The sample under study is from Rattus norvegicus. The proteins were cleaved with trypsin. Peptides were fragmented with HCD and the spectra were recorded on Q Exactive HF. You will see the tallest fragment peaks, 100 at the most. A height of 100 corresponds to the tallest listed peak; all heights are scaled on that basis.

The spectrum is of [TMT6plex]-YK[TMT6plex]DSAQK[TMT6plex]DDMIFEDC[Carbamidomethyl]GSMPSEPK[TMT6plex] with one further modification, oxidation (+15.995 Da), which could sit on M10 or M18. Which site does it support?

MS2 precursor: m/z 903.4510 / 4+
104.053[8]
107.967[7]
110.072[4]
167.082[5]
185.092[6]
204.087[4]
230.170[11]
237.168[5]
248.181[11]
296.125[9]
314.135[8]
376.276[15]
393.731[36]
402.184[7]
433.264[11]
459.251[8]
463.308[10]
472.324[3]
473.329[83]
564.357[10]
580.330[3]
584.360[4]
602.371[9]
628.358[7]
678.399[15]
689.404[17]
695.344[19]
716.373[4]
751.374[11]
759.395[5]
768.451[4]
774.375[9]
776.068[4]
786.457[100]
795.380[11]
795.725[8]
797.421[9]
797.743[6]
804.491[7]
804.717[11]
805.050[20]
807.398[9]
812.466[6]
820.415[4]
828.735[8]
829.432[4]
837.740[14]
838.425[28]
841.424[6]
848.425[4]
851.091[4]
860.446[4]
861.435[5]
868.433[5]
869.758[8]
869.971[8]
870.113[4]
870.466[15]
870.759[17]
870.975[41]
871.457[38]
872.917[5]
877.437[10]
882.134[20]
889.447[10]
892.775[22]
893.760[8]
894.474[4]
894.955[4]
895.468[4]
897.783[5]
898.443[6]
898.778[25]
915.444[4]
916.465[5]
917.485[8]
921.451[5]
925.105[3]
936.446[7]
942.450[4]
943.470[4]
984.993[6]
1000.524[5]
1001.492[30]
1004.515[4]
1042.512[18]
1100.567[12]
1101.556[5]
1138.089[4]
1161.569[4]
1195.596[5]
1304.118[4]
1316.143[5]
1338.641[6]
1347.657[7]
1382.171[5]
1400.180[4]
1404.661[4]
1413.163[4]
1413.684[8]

[TMT6plex]-YK[TMT6plex]DSAQK[TMT6plex]DDM[Oxidation]IFEDC[Carbamidomethyl]GSMPSEPK[TMT6plex], modified at M10. Agreement with b14+++ at 797.421, b17+++ at 898.778 and y6+ at 917.485 is found for M10 but not for M18.

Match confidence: confident, 98%
Matched peaks: y5+ = 786.457; y2+ = 473.329; y5++ = 393.731; b17+++ = 898.778; y4+ = 689.404; b9++ 13C = 870.466; y1+ = 376.276; tag ion = 230.170; b3++ = 433.264; b14+++ = 797.421; PSE-H2O internal = 296.125; y3+ = 602.371; M immonium = 104.053; y6+ = 917.485; PSE internal = 314.135; b16+++ = 869.758; b9++ = 869.971; y6++ = 459.251; b17++ = 1347.657; b8++ = 812.466; b17-H2O++ = 1338.641; y2++ = 237.168; b14++ = 1195.596; b18+++ = 942.450; b18-NH3++ = 1404.661; y5-H2O+ = 768.451; b18++ = 1413.163; y7+ = 1004.515; b13++ = 1138.089; QK[TMT6plex]DD internal = 716.373; b16++ = 1304.118; y3-H2O+ = 584.360; b9+++ = 580.330